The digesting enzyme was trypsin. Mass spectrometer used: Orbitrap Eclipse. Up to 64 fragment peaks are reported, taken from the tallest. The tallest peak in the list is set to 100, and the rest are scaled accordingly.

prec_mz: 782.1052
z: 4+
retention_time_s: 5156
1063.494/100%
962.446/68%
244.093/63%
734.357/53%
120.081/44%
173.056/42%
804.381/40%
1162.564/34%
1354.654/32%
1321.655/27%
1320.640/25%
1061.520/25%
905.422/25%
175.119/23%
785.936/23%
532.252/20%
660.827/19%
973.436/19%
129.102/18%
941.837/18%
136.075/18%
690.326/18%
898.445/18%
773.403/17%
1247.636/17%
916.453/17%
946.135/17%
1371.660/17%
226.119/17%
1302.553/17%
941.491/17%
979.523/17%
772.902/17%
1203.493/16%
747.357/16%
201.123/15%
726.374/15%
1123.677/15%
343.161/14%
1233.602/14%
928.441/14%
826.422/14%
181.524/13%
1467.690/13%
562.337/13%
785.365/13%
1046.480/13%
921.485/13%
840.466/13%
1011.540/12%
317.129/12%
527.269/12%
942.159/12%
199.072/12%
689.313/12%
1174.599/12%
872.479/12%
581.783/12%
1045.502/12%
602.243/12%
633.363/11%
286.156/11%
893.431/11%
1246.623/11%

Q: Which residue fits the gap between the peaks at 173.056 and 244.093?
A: The match is alanine (A): gap 71.037, residue mass 71.037.

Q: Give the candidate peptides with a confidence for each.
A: DGAVDDSRGVEDEEALFSAVTGTGGYSQHR [near certain, 99%]

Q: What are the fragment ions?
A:
1063.494: y10
962.446: y9
244.093: b3
734.357: y14 2+
120.081: immonium F
173.056: b2
804.381: y7
1162.564: y11
1320.640: y13
905.422: y8
175.119: y1
532.252: y10 2+
660.827: y13 2+
973.436: b19-H2O 2+
136.075: immonium Y
690.326: y5
747.357: y6
201.123: internal VT
343.161: b4
1233.602: y12
826.422: y16 2+
1467.690: y14
1046.480: y10-NH3
527.269: y4
581.783: y11 2+
1045.502: y10-H2O

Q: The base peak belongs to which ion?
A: m/z 1063.494, ion y10, the last 10 residues (TGTGGYSQHR), charge 1+.

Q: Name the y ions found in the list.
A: y1, y4, y5, y6, y7, y8, y9, y10, y11, y12, y13, y14 and y16.

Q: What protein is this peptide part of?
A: LsmAD domain-containing protein (TGME49_231440, S8F652), residues 261 to 290.